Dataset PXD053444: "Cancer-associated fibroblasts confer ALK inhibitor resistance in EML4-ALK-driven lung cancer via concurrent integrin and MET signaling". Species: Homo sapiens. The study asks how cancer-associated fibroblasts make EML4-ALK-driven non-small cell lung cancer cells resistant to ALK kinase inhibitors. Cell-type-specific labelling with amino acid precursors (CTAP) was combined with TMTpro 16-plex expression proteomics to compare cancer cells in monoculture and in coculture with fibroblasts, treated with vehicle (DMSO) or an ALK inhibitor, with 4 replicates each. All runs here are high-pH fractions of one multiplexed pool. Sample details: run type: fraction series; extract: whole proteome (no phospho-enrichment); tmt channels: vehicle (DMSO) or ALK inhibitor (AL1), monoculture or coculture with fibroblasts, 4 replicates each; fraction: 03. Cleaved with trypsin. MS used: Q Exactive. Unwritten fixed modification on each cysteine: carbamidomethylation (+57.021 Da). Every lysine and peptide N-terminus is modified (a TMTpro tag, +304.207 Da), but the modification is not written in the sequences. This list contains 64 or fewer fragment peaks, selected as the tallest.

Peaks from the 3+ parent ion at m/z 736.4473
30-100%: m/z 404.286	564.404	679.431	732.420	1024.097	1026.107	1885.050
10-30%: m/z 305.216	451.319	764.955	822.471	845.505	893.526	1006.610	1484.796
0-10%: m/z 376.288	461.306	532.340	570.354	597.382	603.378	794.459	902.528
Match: VGAAEIISRIVDDLK, probability 99%
Formula: C86[13C]14H173N21[15N]4O29
Backbone bonds with an ion: 12 of 14
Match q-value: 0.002
Species: Homo sapiens
Observed mass: 2206.320 Da
Stretches of unproven order: I7-R9
Ion assignments: 679.431: y3, 564.404: y2, 732.420: b5, 404.286: b1, 764.955: b12²⁺, 451.319: y1, 822.471: b13²⁺, 305.216: tag ion, 893.526: y5, 845.505: b6, 1006.610: y6, 794.459: y4, 376.288: a1, 902.528: y14²⁺, 603.378: b4, 461.306: b2, 532.340: b3